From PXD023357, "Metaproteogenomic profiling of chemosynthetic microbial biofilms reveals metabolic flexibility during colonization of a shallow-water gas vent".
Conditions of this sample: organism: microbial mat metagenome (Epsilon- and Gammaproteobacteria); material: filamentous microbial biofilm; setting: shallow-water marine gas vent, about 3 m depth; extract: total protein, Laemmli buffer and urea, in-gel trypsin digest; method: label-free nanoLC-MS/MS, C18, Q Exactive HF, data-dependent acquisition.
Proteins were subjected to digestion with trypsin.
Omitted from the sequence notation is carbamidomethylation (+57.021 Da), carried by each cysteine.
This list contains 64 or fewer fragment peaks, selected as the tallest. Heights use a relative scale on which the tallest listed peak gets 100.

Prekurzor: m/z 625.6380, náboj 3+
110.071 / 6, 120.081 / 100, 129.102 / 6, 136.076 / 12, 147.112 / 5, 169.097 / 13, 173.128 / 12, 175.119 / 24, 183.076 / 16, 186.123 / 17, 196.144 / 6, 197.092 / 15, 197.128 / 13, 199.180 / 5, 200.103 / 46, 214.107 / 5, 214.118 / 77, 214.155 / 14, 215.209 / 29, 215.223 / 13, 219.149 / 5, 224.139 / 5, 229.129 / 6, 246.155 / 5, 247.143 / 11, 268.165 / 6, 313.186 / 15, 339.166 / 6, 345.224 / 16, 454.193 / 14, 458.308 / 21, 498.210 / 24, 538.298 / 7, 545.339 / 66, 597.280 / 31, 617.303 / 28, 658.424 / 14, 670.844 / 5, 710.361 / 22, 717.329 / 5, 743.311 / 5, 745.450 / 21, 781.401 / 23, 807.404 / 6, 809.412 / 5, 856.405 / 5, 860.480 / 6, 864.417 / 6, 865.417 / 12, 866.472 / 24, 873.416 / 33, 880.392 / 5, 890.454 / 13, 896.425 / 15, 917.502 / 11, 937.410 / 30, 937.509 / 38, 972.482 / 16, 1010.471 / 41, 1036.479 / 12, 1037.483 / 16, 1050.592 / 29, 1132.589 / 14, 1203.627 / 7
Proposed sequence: FNSN(+0.98)AHANTGDSLSIVAR, 55%; or FN(+0.98)SNAHANTGDSLSIVAR, 40%
The fragments leave the site open.
Annotated peaks (best match): {"110.071": "imm(H)", "120.081": "imm(F)", "175.119": "y1+", "229.129": "y2-NH3+", "246.155": "y2+", "345.224": "y3+", "458.308": "y4+", "545.339": "y5+", "658.424": "y6+", "670.844": "y13++", "743.311": "b7+", "745.450": "y7+", "807.404": "y16++", "860.480": "y8+", "864.417": "y17++", "917.502": "y9+", "1132.589": "y11+", "1203.627": "y12+"}